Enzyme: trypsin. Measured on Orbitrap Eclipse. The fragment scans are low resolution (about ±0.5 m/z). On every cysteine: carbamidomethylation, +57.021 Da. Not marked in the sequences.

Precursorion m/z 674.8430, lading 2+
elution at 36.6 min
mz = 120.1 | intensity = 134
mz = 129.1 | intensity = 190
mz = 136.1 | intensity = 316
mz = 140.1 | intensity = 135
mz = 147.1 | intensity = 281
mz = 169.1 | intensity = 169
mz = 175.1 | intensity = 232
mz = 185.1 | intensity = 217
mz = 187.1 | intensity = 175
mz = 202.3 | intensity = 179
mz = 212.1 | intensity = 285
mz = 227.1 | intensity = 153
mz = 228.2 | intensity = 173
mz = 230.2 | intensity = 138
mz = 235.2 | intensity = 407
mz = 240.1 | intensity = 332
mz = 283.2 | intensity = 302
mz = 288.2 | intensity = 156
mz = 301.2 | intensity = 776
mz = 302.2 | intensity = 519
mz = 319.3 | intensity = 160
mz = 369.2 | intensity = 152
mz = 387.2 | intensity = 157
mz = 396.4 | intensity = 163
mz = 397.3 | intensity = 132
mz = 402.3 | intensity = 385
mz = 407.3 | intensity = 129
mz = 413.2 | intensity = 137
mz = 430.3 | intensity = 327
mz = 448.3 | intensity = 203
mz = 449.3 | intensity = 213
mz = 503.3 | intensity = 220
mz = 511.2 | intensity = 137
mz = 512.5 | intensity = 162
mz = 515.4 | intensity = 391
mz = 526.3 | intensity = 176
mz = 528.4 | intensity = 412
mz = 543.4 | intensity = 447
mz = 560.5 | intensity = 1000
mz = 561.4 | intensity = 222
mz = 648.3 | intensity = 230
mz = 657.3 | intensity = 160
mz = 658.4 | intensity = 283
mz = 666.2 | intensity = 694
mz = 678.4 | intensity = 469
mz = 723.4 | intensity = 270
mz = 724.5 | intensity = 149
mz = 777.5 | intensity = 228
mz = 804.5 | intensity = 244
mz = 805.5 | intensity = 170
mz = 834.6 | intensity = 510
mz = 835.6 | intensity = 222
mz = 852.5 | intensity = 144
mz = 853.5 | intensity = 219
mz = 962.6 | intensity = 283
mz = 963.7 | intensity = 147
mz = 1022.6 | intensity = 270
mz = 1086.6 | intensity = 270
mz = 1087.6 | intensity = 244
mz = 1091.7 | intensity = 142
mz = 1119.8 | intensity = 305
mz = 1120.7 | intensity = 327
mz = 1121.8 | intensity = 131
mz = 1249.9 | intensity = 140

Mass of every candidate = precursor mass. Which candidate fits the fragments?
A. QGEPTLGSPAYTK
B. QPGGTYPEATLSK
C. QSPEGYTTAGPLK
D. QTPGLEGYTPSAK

Answer: D

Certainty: 98%
Ions assigned: y1-H2O (129.1), immonium Y (136.1), y1 (147.1), a2 (202.3), b2-H2O (212.1), b2 (230.2), y3-NH3 (288.2), y4 (402.3), y5 (503.3), y11^2 (560.5), y6-H2O (648.3), y7 (723.4), y7 isotope (724.5), y8 (852.5), y10 (1022.6), y11 (1119.8)